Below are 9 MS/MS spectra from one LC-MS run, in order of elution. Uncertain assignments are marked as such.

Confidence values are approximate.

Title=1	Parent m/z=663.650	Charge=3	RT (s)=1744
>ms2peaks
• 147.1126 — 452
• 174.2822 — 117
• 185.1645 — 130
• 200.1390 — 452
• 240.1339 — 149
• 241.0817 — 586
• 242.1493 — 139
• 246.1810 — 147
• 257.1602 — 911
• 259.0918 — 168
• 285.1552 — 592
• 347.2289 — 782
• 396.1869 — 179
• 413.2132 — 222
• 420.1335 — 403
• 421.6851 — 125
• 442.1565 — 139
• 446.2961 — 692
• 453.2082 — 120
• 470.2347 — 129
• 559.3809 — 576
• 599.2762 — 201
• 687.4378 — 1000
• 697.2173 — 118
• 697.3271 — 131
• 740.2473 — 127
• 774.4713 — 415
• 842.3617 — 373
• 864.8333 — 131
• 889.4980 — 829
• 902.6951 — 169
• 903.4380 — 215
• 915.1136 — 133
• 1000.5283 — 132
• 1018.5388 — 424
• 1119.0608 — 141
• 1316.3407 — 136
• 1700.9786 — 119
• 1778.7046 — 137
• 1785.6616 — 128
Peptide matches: {"[Carbamidomethyl]-NLQGENEEEDSGAIVTVK": "more likely than not, 65%", "something else": "less likely, 35%"}
Peak labels:
ion	m/z
y1	147.1126
int(EE-18)	241.0817
int(LQ)	242.1493
y2	246.1810
a2	257.1602
int(EE)	259.0918
b2	285.1552
y3	347.2289
b3-17	396.1869
b3	413.2132
y4	446.2961
b4-17	453.2082
b4	470.2347
y5	559.3809
b5	599.2762
y7	687.4378
y8	774.4713
b7	842.3617
y9	889.4980
y10-18	1000.5283
y10	1018.5388

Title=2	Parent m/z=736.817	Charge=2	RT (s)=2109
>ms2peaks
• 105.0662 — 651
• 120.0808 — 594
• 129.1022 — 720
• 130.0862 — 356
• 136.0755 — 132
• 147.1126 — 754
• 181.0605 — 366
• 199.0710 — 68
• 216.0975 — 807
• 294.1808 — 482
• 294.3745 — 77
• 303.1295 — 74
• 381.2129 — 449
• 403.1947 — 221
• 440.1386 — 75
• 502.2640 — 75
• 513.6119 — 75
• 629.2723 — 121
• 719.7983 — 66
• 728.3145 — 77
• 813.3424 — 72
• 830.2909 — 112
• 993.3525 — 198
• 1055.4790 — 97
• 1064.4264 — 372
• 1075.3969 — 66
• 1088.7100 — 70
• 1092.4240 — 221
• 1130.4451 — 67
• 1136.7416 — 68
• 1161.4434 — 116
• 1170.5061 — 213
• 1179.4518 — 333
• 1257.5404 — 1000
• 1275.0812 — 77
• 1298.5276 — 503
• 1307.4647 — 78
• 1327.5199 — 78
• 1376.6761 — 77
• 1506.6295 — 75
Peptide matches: {"SQSDNFEYVSFK + a sodium ion in place of a proton (+21.982 Da) (site open)": "highly likely, 90%"}
Peak labels:
ion	m/z
imm. F	120.0808
y1-18	129.1022
y1-17	130.0862
imm. Y	136.0755
y1	147.1126
b2-17	199.0710
b2	216.0975
y2	294.1808
b3	303.1295
y3	381.2129
b4	440.1386
y10^2	629.2723
b7	830.2909
b8	993.3525
a9	1064.4264
b9-17	1075.3969
b9	1092.4240
b10-18	1161.4434
y9	1170.5061
b10	1179.4518
y10	1257.5404

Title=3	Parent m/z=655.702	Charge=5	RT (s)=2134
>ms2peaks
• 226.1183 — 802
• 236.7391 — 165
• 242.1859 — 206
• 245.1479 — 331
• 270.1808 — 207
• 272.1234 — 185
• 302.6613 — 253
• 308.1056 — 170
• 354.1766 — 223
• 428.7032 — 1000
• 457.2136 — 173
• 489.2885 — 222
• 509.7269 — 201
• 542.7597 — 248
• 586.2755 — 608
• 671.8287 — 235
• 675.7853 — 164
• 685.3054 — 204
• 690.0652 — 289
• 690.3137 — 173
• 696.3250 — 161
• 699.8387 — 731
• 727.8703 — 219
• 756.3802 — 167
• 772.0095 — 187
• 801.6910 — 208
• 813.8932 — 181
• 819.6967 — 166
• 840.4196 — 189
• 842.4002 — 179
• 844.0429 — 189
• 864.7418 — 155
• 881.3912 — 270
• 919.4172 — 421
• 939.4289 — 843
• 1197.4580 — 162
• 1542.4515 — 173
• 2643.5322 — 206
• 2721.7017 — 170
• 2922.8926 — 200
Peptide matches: {"[Carbamidomethyl]-LVFC[Carbamidomethyl]PQQAEDDKC[Carbamidomethyl]GDIGISIDHDDGTRR": "less likely, 35%", "something else": "more likely than not, 65%"}
Peak labels:
ion	m/z
a2	242.1859
y4^2	245.1479
b2	270.1808
y5^2	302.6613
int(PQQ)	354.1766
y7^2	428.7032
y4	489.2885
y9^2	542.7597
y10^2	586.2755
y13^2	727.8703
y15^2	813.8932

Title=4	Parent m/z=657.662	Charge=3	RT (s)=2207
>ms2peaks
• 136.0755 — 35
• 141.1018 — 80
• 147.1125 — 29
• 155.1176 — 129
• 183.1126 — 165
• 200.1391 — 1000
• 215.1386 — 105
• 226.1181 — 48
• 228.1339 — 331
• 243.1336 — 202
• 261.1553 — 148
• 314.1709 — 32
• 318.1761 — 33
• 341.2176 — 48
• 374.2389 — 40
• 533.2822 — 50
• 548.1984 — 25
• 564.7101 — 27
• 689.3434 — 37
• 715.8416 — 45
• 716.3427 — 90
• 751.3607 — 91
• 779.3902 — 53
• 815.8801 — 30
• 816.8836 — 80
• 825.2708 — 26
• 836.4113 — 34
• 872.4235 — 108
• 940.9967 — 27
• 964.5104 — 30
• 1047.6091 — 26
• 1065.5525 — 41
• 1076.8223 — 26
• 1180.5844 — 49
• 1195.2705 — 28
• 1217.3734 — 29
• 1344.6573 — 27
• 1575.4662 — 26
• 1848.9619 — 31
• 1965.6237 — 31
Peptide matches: {"NILEASYDTKFE[Carbamidomethyl]EINK": "less likely, 35%", "NILEASYDTKFEE[Carbamidomethyl]INK": "less likely, 35%", "NILEASYDTK[Carbamidomethyl]FEEINK": "less likely, 5%", "something else": "less likely, 25%"}
The site of the modification is ambiguous.
Peak labels, taking the likeliest candidate:
ion	m/z
imm. Y	136.0755
y1	147.1125
a2	200.1391
int(LE-28)	215.1386
b2	228.1339
int(LE)	243.1336
y2	261.1553
int(LEA)	314.1709
b3	341.2176
y3	374.2389
y8^2	533.2822
y5	689.3434
y11^2	715.8416
y12^2	751.3607
y13^2	815.8801
y6	836.4113
y14^2	872.4235
y7	964.5104
y8	1065.5525
y9	1180.5844

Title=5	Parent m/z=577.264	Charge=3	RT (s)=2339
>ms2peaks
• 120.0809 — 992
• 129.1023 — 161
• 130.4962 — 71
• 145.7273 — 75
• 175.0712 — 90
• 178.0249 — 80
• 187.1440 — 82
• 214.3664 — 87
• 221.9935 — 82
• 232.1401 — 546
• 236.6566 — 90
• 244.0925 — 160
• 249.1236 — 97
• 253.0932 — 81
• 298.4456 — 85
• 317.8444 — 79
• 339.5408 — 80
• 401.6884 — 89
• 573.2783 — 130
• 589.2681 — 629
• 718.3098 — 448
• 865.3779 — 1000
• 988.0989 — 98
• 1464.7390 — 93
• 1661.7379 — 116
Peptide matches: {"SSNSFQTLFENQN[Deamidated]GR": "highly likely, 85%", "something else": "less likely, 15%"}
Cleavages seen: 5 of 14
Peak labels:
ion	m/z
imm. F	120.0809
b2	175.0712
y2	232.1401
int(EN)	244.0925
y5	589.2681
y6	718.3098
y7	865.3779

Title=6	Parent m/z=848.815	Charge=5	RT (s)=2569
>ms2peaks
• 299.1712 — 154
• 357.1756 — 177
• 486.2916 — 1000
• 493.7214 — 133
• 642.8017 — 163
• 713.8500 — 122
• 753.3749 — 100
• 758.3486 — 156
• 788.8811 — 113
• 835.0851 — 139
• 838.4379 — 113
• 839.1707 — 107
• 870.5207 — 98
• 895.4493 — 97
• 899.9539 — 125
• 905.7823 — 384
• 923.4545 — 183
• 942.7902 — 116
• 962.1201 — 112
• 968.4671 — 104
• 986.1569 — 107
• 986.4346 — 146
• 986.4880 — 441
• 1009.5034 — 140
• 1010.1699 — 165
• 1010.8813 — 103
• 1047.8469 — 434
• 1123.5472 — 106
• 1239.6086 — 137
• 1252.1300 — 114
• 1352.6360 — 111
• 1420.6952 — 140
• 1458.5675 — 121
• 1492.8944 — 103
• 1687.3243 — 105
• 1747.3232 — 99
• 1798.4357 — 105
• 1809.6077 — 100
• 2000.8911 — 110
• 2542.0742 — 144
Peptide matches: {"LNEC[Carbamidomethyl]QLNNLNALEPDH[Carbamidomethyl]RVESEGGLIQTWNSQHPELK": "less likely, 15%", "LNEC[Carbamidomethyl]QLNNLNALE[Carbamidomethyl]PDHRVESEGGLIQTWNSQHPELK": "less likely, 5%", "LNEC[Carbamidomethyl]QLNNLNALEPDHRVE[Carbamidomethyl]SEGGLIQTWNSQHPELK": "less likely, 5%", "LNEC[Carbamidomethyl]QLNNLNALEPDHRVESE[Carbamidomethyl]GGLIQTWNSQHPELK": "less likely, 5%", "something else": "more likely than not, 70%"}
The site of the modification is ambiguous.
Peak labels, taking the likeliest candidate:
ion	m/z
int(LNA)	299.1712
b3	357.1756
y4	486.2916
b6	758.3486
y7	838.4379
y25^3	986.1569
b8	986.4346
y27^3	1047.8469
y29^3	1123.5472
y10	1239.6086

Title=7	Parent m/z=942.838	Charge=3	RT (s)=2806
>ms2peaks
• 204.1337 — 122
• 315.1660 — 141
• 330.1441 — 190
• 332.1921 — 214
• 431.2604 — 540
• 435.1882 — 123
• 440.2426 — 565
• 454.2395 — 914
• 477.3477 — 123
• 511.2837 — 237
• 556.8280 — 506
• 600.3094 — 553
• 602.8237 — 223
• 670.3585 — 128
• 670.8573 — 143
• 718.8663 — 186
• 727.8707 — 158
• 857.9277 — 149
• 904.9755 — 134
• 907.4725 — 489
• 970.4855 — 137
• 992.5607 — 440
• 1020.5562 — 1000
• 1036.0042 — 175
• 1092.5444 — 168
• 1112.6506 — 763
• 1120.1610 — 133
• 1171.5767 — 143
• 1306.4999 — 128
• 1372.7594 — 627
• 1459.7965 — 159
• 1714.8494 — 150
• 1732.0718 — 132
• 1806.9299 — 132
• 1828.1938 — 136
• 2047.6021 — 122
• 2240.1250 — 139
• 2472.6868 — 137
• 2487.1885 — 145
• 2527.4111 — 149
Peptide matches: {"TLNRN[Deamidated]GLHLPSYSPYPQMIIVVQGK": "highly likely, 95%"}
Cleavages seen: 13 of 24
Peak labels:
ion	m/z
y2	204.1337
y3-17	315.1660
y3	332.1921
y4	431.2604
int(PSYS)	435.1882
b8^2	454.2395
y10^2	556.8280
b5	600.3094
b11^2	602.8237
b13-18^2	718.8663
b13^2	727.8707
b15^2	857.9277
b8	907.4725
b17^2	970.4855
a9	992.5607
b9	1020.5562
b18^2	1036.0042
b19^2	1092.5444
y10	1112.6506
y12	1372.7594
y13	1459.7965
b15	1714.8494
y16	1806.9299

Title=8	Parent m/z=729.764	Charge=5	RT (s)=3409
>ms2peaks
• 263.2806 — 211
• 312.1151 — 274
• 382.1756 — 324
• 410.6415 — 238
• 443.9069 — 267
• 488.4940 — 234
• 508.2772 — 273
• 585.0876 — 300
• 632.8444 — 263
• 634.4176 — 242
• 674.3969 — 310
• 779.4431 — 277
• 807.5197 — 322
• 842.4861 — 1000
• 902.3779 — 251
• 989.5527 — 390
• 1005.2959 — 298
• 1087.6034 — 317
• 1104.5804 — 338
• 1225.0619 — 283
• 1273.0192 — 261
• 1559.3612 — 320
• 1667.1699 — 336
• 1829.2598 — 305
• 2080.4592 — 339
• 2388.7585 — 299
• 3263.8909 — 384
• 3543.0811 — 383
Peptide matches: {"HNIGQTSSPDIYNPQAGSVTTATSLDFPALSWLR": "about even, 60%", "something else": "about even, 40%"}
Peak labels:
ion	m/z
y5	674.3969
y7	842.4861
y8	989.5527
y9	1104.5804

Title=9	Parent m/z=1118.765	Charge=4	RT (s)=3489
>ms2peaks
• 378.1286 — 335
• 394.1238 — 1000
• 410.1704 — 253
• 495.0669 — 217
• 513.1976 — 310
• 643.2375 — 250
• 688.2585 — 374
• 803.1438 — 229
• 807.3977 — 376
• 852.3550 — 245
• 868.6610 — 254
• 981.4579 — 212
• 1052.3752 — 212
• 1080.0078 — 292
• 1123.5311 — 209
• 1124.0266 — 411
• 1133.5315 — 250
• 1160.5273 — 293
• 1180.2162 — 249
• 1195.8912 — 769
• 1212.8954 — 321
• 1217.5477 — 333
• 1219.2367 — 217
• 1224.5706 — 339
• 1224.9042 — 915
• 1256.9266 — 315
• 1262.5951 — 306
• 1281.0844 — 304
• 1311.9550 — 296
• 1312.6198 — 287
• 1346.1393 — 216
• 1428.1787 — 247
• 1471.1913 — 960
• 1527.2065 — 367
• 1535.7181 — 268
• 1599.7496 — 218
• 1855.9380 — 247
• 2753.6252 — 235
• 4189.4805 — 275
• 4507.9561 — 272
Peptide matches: {"YDDFFLSSTQAQQSYLQGFSHNILETSFH[Carbamidomethyl]SEFEEINR": "less likely, 15%", "YDDFFLSSTQAQQSYLQGFSH[Carbamidomethyl]NILETSFHSEFEEINR": "less likely, 15%", "YDDFFLSSTQAQQSYLQGFSHNILETSFHSE[Carbamidomethyl]FEEINR": "less likely, 5%", "YDDFFLSSTQAQQSYLQGFSHNILE[Carbamidomethyl]TSFHSEFEEINR": "less likely, 5%", "something else": "about even, 60%"}
The site of the modification is ambiguous.
Peak labels, taking the likeliest candidate:
ion	m/z
int(DDF)	378.1286
b3	394.1238
int(DFF)	410.1704
b5	688.2585
y6	807.3977
y17^2	1080.0078
y18^2	1123.5311
y18^2 isotope	1124.0266
y9	1217.5477
y31^3	1224.5706
y31^3 isotope	1224.9042
y21-17^2	1281.0844
y22^2	1346.1393
y24^2	1471.1913

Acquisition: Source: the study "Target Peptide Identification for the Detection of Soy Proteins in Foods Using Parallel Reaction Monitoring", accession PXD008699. Source species: Glycine max. Conditions of this sample: material: seed (soy ingredient); extract: Tris-HCl urea DTT PVPP buffer, tryptic digest. Digestion of the proteins employed trypsin. Peptides were fragmented with HCD and the spectra were recorded on Q Exactive.